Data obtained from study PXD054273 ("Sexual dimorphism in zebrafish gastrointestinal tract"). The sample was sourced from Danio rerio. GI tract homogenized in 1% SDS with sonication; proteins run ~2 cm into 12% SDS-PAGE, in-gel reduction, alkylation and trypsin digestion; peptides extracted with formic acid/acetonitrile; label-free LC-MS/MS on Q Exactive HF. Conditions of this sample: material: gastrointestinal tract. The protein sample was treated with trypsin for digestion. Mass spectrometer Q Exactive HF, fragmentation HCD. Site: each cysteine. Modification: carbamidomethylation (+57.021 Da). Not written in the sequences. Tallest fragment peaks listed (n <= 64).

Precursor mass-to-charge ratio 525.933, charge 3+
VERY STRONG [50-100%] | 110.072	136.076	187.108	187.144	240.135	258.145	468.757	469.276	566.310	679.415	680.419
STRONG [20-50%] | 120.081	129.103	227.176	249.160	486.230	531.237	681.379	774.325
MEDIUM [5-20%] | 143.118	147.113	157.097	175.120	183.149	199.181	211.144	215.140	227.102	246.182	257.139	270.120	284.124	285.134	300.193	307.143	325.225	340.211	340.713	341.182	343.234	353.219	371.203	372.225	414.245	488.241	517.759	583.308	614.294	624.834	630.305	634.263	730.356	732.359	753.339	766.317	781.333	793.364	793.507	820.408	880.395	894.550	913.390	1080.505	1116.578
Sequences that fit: {"LPEGVSISYVSHCK": "99%"}
Modifications: only the fixed ones
Formula: C69H110N18O22S
Calculated monoisotopic mass: 1574.7763 Da
Share of listed intensity explained: 19%
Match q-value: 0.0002
Protein match: Integrin beta (itgb1b, Q3YAA0)
Observed mass: 1574.777 Da
Order taken from the database: L1-P2, E3-V5, S11-H12
Annotated peaks:
110.072,H immonium
129.103,y1-H2O+
136.076,Y immonium
147.113,y1+
183.149,a2+
211.144,b2+
307.143,y2+
488.241,y8-H2O++
531.237,y4+
583.308,b6+
630.305,y5+
793.364,y6+
880.395,y7+
1080.505,y9+
Likely also present: GVTLPLPPAGK (2+), giving b2+ 157.097, b3+ 258.145, y4+ 372.225, y5+ 469.276, y7+ 679.415